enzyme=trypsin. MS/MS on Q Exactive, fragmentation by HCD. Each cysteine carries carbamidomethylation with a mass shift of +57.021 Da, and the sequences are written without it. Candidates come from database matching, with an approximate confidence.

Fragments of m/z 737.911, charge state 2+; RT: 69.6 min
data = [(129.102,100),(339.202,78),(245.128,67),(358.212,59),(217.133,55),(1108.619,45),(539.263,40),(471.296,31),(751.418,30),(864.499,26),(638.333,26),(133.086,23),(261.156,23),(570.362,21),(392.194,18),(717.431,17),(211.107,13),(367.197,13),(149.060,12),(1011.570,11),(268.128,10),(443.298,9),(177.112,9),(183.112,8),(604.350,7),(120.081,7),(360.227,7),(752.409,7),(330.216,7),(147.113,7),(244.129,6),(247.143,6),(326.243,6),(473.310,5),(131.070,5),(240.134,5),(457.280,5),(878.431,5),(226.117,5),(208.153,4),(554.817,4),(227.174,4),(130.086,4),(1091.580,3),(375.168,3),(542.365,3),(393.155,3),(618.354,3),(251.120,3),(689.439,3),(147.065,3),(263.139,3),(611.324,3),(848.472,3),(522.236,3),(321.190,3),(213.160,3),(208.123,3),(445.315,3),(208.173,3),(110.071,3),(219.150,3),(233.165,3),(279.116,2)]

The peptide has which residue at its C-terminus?
K = lysine.

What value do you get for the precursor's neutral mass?
Result 1473.807 Da; calc: (m/z − 1.00728) × 2.

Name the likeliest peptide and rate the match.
{"(-17.03)-QVGVPFIIVFMNK": 0.99}

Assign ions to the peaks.
imm F 120.081
y1-H2O 129.102
y1-NH3 130.086
y1 147.113
a2 183.112
b2 211.107
a3 240.134
y2-NH3 244.129
y2 261.156
b3 268.128
internal IIV 326.243
a4 339.202
internal PFI 358.212
internal IVF 360.227
b4 367.197
y3-NH3 375.168
y3 392.194
internal VPFI 457.280
internal PFII 471.296
internal FIIV 473.310
y4-NH3 522.236
y4 539.263
y9 2+ 554.817
internal PFIIV 570.362
y10 2+ 604.350
b6 611.324
y5 638.333
internal PFIIVF 717.431
y6 751.418
y7 864.499
y8 1011.570
y9-NH3 1091.580
y9 1108.619

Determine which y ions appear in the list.
y1, y2, y3, y4, y5, y6, y7, y8, y9 and y10.

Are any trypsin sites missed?
None present.

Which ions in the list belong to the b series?
b2, b3, b4 and b6.